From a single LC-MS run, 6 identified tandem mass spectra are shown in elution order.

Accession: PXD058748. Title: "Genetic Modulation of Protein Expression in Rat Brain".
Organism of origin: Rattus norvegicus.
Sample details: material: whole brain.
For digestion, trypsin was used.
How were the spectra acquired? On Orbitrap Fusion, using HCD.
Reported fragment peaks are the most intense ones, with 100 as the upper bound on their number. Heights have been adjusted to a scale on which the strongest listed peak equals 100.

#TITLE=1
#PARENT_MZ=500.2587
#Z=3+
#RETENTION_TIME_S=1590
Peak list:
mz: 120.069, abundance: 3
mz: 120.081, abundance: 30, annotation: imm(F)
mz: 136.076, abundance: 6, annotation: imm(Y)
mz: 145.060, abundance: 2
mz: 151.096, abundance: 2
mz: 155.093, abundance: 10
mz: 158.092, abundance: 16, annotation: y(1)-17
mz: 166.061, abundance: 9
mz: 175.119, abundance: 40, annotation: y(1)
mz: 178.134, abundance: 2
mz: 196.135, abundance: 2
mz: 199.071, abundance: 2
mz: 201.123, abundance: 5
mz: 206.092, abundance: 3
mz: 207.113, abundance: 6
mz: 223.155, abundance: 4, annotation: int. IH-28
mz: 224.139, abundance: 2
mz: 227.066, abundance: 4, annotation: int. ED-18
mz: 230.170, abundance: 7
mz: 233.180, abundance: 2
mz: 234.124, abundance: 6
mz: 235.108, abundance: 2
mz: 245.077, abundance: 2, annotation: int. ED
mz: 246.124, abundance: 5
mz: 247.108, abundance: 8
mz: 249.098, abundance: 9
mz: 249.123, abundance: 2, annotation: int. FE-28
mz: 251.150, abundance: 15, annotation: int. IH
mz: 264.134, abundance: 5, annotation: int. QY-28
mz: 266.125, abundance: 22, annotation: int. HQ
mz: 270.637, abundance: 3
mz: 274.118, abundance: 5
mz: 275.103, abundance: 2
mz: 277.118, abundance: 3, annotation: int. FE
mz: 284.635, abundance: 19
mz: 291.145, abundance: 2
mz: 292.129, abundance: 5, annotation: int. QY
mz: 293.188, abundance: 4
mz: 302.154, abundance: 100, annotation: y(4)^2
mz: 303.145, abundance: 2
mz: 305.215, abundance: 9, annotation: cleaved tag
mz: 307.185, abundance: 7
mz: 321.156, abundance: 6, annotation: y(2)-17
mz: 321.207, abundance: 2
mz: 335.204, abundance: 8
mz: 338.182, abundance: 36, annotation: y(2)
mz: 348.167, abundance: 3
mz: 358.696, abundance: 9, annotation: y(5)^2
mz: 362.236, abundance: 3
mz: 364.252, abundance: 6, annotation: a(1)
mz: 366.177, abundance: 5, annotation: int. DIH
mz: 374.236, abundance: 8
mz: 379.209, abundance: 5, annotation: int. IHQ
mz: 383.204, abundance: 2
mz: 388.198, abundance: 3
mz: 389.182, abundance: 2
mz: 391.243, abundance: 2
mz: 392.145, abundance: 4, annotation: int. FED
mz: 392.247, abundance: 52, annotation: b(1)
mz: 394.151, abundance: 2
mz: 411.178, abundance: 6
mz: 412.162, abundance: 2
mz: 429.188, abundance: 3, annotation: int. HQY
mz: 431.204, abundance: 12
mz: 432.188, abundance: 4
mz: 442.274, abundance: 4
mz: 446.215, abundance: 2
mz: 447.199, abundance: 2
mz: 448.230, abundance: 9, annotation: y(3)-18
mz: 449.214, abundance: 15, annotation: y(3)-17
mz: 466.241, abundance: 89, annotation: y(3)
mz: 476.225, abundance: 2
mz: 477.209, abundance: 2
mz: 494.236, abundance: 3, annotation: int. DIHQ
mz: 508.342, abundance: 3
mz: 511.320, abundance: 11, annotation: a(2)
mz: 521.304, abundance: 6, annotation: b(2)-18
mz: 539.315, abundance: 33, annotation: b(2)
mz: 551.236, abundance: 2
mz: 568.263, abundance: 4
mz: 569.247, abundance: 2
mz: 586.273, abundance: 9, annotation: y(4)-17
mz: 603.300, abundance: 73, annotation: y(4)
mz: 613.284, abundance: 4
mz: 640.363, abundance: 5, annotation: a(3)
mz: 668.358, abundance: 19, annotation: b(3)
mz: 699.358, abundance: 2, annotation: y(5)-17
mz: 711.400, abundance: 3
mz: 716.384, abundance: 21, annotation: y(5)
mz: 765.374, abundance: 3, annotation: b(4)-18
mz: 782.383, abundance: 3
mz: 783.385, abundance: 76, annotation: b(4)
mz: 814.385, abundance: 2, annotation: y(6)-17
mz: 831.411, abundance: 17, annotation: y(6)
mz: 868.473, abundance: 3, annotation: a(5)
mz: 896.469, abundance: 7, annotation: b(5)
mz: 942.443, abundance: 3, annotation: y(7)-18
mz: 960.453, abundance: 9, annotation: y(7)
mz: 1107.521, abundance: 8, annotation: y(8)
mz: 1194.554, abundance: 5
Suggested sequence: [TMTpro]-SFEDIHQYR, probability 99%
Modified residues: a TMTpro tag on the N-terminus | Chemical formula: C61[13C]7H100N16[15N]2O20 | Precursor mass error: +0.4 ppm | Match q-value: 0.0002

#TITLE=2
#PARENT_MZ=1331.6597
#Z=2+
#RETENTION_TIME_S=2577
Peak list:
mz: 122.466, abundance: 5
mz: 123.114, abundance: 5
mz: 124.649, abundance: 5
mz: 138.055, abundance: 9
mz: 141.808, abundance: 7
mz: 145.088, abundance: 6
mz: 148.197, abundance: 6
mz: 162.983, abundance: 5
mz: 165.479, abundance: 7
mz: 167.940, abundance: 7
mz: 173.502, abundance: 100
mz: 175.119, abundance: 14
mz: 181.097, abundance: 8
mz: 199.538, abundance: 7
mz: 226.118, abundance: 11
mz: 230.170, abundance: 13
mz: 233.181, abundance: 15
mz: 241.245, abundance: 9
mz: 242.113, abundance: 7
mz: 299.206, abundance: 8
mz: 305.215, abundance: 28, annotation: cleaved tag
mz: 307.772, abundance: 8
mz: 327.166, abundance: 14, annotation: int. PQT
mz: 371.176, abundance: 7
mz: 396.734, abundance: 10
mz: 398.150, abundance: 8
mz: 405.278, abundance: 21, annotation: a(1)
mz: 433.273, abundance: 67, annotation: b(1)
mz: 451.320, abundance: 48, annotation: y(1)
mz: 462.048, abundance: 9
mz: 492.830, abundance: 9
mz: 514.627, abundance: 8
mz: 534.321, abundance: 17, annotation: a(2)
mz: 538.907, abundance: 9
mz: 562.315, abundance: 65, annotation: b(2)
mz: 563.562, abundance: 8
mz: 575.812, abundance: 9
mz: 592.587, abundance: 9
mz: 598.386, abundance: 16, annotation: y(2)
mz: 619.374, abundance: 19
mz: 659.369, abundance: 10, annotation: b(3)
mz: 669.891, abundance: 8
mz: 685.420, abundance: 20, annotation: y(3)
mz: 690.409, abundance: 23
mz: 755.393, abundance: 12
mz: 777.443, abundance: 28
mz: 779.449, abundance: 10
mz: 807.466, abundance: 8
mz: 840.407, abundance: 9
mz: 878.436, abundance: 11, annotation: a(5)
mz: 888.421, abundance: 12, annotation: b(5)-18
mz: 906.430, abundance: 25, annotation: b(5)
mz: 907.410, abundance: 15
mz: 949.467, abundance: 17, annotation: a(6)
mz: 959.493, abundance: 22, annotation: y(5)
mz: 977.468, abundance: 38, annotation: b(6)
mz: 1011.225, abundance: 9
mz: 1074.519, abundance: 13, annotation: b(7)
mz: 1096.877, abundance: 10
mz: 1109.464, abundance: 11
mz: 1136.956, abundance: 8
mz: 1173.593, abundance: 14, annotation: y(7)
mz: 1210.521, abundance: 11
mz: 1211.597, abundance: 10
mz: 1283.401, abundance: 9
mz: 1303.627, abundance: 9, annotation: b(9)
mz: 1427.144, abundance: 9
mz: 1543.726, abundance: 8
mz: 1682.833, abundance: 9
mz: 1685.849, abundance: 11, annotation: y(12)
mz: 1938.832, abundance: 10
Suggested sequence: [TMTpro]-QEPC[Carbamidomethyl]SAPQTSVVDNC[Carbamidomethyl]SFK[TMTpro], probability 99%
Modified residues: a TMTpro tag on the N-terminus, carbamidomethylation on C4, carbamidomethylation on C15 and a TMTpro tag on K18 | Chemical formula: C100[13C]14H182N26[15N]4O38S2 | Precursor mass error: +0.9 ppm | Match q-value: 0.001 | Species: Rattus norvegicus

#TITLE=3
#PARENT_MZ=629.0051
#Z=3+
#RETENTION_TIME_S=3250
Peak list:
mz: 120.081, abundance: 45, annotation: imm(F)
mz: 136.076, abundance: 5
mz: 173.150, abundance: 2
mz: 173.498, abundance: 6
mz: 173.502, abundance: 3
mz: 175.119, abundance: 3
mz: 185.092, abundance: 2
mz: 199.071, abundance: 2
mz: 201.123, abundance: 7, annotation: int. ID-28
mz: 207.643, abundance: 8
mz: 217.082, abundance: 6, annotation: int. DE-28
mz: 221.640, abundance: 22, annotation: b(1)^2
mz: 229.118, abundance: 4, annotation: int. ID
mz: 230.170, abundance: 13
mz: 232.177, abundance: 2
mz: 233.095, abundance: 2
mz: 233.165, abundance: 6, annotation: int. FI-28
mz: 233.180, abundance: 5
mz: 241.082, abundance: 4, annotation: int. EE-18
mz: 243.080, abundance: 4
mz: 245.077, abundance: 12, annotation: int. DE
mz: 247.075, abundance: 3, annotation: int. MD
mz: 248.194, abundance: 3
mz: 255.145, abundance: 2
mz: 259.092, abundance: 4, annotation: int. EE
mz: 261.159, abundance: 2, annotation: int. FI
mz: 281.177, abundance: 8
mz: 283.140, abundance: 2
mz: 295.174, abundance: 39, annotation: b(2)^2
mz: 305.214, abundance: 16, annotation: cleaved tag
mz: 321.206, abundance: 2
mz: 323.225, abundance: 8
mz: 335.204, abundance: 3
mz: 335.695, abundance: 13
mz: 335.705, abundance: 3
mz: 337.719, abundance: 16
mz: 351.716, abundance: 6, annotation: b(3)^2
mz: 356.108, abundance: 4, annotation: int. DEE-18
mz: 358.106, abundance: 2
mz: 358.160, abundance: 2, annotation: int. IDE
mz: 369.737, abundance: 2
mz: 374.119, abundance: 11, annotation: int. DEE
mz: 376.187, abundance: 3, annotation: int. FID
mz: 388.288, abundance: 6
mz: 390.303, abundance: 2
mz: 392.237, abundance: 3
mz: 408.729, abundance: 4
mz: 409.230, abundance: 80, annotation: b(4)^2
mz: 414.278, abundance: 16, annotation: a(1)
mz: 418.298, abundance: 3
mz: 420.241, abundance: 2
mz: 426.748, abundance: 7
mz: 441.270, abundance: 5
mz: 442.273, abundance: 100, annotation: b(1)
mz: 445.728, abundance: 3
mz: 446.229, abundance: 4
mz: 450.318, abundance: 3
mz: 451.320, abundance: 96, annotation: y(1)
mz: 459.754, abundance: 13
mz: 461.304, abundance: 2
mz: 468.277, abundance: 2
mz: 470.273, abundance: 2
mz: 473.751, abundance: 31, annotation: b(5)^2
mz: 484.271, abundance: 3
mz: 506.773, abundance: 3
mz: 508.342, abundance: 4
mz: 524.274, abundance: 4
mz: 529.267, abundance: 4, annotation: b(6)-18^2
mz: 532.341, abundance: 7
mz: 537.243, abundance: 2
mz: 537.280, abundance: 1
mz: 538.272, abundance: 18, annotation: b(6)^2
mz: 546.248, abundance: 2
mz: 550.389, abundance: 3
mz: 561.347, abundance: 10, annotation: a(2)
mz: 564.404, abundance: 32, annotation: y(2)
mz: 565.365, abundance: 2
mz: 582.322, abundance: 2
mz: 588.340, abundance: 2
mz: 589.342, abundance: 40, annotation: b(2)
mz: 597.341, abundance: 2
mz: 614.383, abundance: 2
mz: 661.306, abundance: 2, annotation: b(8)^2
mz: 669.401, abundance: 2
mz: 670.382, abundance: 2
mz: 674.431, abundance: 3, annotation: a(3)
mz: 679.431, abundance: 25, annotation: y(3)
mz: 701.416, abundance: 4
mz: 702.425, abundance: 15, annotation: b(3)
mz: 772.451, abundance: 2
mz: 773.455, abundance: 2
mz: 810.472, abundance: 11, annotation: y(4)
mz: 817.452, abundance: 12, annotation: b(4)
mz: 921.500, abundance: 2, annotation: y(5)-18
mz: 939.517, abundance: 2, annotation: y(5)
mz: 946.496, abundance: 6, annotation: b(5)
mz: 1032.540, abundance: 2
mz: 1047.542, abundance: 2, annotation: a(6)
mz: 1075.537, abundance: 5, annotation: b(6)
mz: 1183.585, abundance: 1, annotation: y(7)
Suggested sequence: [TMTpro]-HFIDEEMDIK[TMTpro], probability 99%
Modified residues: a TMTpro tag on the N-terminus and a TMTpro tag on K10 | Chemical formula: C72[13C]14H135N15[15N]4O25S | Precursor mass error: -0.7 ppm | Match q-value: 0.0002 | Species: Rattus norvegicus

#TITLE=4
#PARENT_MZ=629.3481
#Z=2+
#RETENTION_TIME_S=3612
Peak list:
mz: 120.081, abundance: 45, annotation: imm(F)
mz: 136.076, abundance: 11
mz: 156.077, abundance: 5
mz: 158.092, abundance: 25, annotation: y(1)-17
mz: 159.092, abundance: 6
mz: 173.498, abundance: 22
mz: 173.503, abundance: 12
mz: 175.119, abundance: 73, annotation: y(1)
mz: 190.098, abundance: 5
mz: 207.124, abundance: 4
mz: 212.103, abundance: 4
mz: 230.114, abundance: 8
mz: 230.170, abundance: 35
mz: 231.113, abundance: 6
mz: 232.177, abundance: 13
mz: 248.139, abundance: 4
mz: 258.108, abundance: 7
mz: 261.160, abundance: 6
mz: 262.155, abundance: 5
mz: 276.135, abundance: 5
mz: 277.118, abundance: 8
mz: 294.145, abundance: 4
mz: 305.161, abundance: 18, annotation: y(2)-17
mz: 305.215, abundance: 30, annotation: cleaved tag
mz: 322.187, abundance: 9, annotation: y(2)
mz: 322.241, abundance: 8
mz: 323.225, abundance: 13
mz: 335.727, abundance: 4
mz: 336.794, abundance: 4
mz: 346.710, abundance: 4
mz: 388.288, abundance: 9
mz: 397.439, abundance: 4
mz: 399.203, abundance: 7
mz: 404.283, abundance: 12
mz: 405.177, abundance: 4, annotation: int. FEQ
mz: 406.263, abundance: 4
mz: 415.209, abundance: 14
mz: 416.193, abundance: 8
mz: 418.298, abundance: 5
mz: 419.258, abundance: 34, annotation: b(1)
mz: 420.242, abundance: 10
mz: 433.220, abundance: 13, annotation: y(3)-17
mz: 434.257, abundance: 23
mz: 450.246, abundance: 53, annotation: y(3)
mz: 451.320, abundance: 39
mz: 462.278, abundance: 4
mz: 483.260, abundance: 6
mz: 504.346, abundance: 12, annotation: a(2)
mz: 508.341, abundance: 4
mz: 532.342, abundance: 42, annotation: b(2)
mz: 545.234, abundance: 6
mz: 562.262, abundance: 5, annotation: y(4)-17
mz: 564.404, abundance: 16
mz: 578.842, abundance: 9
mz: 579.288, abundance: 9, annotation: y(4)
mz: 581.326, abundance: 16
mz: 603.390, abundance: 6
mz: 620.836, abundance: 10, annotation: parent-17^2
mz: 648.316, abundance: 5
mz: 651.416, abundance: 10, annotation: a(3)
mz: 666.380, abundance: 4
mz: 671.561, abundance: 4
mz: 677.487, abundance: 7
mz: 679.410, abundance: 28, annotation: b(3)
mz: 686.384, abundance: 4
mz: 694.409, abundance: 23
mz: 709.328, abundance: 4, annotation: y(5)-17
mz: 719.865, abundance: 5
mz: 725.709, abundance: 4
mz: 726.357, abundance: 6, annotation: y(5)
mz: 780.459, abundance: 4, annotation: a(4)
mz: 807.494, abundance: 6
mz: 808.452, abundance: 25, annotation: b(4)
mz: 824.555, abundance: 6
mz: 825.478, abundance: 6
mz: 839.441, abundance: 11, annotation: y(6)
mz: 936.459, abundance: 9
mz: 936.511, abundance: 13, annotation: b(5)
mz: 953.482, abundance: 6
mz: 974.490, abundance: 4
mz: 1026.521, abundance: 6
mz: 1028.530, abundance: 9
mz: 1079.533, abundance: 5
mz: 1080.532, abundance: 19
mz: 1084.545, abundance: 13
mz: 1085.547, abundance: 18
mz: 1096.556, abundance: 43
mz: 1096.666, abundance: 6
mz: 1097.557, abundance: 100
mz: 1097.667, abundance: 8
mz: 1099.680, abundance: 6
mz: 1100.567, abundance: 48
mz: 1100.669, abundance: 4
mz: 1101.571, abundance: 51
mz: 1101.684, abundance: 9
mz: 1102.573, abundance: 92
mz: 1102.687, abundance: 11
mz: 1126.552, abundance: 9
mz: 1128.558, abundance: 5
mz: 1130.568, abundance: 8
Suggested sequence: [TMTpro]-NLFEQFR, probability 99%
Modified residues: a TMTpro tag on the N-terminus | Chemical formula: C52[13C]7H89N13[15N]2O15 | Precursor mass error: -1.7 ppm | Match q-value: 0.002

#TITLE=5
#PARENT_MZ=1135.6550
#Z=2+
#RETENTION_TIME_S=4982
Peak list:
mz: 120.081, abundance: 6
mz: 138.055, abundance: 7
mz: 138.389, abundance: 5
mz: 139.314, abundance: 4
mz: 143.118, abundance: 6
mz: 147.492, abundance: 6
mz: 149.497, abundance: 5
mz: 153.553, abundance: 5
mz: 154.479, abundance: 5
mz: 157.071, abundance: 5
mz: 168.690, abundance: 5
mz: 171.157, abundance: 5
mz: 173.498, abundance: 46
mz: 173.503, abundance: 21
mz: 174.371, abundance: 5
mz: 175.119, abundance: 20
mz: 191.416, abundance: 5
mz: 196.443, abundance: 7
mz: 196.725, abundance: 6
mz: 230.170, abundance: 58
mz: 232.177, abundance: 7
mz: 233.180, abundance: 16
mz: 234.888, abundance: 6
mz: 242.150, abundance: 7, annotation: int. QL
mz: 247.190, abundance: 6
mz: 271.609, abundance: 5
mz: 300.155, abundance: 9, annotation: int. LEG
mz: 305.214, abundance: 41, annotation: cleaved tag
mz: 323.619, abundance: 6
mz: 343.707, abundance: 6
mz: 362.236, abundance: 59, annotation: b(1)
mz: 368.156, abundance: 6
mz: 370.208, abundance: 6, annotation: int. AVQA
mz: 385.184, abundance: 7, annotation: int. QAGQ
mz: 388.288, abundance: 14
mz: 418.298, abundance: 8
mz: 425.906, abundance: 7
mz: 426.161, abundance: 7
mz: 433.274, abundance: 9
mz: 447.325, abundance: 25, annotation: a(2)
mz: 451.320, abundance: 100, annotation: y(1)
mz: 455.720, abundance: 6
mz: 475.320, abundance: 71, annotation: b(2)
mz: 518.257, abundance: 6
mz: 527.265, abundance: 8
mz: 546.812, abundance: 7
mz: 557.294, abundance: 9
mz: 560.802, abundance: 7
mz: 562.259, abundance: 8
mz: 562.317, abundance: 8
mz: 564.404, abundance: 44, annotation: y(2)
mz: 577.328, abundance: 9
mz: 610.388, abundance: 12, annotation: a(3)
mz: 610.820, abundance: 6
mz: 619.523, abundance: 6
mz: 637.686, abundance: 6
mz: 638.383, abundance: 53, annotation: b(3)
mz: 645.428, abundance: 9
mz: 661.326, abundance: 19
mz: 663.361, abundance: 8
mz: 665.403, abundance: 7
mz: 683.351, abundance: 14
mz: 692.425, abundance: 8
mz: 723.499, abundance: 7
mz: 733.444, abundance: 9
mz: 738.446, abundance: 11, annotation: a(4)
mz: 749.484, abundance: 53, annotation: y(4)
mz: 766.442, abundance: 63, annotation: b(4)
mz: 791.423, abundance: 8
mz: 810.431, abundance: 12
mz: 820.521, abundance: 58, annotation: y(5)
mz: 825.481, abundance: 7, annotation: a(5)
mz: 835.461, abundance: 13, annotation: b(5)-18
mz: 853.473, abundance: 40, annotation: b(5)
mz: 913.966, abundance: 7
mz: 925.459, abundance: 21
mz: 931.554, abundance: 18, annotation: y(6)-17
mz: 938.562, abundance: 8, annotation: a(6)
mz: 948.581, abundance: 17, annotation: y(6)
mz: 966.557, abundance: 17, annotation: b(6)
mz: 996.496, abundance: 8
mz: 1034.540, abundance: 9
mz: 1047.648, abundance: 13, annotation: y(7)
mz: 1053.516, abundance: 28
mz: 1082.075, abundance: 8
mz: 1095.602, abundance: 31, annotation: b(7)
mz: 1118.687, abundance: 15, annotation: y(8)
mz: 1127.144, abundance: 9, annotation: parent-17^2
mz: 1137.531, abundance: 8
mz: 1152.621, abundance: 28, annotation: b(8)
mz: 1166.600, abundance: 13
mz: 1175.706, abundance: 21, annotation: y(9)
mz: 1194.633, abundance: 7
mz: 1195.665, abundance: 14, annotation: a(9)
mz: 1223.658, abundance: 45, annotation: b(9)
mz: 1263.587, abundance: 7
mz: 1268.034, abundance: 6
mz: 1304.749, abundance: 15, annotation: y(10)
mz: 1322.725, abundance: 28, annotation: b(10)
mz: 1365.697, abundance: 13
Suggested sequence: [TMTpro]-GIYQSLEGAVQAGQLK[TMTpro], probability 99%
Modified residues: a TMTpro tag on the N-terminus and a TMTpro tag on K16 | Chemical formula: C89[13C]14H170N22[15N]4O30 | Precursor mass error: +1.2 ppm | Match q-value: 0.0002 | Species: Rattus norvegicus

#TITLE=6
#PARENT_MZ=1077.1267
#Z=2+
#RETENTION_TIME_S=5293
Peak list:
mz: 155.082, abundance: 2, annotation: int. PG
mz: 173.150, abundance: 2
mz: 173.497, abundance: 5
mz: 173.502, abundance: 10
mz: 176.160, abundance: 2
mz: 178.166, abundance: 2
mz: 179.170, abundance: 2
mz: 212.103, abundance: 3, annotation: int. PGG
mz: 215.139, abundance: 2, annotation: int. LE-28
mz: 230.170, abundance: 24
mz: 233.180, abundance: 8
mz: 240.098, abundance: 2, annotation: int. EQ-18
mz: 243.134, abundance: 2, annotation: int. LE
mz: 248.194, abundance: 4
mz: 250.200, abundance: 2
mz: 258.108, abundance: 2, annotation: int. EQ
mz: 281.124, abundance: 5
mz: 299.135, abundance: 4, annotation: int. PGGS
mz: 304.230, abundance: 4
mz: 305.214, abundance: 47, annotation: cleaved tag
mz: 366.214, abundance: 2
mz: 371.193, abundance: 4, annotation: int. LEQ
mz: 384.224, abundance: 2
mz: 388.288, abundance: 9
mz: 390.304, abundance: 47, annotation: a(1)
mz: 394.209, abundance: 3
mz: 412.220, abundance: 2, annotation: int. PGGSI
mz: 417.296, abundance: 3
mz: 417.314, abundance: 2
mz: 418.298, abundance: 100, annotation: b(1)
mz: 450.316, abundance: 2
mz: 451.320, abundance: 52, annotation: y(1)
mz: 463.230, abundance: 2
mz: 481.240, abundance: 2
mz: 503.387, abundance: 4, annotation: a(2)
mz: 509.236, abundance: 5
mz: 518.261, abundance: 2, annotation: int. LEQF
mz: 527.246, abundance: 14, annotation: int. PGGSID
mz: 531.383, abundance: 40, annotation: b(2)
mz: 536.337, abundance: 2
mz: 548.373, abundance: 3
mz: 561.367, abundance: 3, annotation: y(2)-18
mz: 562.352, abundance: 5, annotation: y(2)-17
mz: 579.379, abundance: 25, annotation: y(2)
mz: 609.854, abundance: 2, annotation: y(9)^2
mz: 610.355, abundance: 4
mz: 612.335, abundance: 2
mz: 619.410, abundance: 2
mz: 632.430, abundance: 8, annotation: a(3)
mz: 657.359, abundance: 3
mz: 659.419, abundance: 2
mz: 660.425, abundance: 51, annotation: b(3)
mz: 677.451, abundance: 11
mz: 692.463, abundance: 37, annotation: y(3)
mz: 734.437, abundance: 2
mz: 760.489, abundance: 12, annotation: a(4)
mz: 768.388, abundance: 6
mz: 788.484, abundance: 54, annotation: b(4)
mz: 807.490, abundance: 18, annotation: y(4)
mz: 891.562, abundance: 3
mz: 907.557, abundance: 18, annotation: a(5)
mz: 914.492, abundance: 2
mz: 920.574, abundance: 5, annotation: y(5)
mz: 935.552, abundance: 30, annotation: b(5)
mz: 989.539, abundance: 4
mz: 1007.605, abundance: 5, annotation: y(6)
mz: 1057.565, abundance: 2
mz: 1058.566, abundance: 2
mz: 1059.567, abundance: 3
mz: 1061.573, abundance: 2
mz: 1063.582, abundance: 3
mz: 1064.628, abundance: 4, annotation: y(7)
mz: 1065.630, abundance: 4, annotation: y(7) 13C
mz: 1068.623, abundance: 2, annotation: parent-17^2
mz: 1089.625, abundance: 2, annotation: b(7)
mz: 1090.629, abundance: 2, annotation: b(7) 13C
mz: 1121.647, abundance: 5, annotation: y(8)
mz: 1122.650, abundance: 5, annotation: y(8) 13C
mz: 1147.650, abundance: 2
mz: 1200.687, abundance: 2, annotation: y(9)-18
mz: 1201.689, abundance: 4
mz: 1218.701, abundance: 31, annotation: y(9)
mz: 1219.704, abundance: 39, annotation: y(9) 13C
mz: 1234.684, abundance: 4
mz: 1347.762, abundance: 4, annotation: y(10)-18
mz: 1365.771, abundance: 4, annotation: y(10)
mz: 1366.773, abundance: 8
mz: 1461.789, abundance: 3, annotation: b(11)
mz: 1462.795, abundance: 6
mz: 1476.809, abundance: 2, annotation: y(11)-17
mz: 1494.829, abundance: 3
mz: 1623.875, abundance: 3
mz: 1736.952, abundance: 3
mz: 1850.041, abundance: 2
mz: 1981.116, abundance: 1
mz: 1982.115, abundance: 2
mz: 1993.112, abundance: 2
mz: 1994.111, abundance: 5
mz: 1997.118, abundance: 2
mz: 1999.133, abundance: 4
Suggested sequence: [TMTpro]-ILEQFPGGSIDLQK[TMTpro], probability 99%
Modified residues: a TMTpro tag on the N-terminus and a TMTpro tag on K14 | Chemical formula: C86[13C]14H163N19[15N]4O28 | Precursor mass error: -0.0 ppm | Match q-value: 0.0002 | Species: Rattus norvegicus